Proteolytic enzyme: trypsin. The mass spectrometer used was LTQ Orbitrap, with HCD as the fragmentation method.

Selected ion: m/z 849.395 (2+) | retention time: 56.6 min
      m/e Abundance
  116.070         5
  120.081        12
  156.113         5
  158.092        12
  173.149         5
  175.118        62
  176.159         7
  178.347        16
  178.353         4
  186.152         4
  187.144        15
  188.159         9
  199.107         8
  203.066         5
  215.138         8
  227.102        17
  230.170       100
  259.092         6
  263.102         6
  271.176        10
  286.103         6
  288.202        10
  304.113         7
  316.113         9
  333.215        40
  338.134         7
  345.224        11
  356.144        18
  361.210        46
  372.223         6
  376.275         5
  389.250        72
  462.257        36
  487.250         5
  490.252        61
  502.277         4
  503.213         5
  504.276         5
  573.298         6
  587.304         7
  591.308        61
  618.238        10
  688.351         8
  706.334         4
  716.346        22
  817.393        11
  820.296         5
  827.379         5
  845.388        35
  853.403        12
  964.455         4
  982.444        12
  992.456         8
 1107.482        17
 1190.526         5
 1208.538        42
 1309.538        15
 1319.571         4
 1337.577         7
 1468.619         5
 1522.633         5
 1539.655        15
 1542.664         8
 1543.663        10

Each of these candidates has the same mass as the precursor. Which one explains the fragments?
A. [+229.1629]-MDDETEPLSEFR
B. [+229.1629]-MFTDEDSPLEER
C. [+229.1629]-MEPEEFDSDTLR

Chosen: C ([+229.1629]-MEPEEFDSDTLR). How many b and y ions match? 3 for A, 6 for B and 18 for C.

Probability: 99%
Peak labels: 120.081 (imm. F) | 158.092 (y1-NH3) | 175.118 (y1) | 187.144 (internal-TL-CO) | 199.107 (internal-EP-CO) | 203.066 (internal-DS) | 215.138 (internal-TL) | 227.102 (internal-EP) | 230.170 (intact tag) | 259.092 (internal-EE) | 263.102 (internal-FD) | 271.176 (y2-NH3) | 286.103 (internal-SDT-H2O) | 288.202 (y2) | 304.113 (internal-SDT) | 333.215 (a1) | 338.134 (internal-EPE-H2O) | 356.144 (internal-EPE) | 361.210 (b1) | 372.223 (y3-NH3) | 389.250 (y3) | 462.257 (a2) | 487.250 (y4-NH3) | 490.252 (b2) | 503.213 (internal-PEEF) | 504.276 (y4) | 573.298 (y5-H2O) | 587.304 (b3) | 591.308 (y5) | 618.238 (internal-PEEFD) | 688.351 (a4) | 706.334 (y6) | 716.346 (b4) | 817.393 (a5) | 827.379 (b5-H2O) | 845.388 (b5) | 853.403 (y7) | 964.455 (a6) | 982.444 (y8) | 992.456 (b6) | 1107.482 (b7) | 1190.526 (y10-H2O) | 1208.538 (y10) | 1309.538 (b9) | 1319.571 (y11-H2O) | 1337.577 (y11)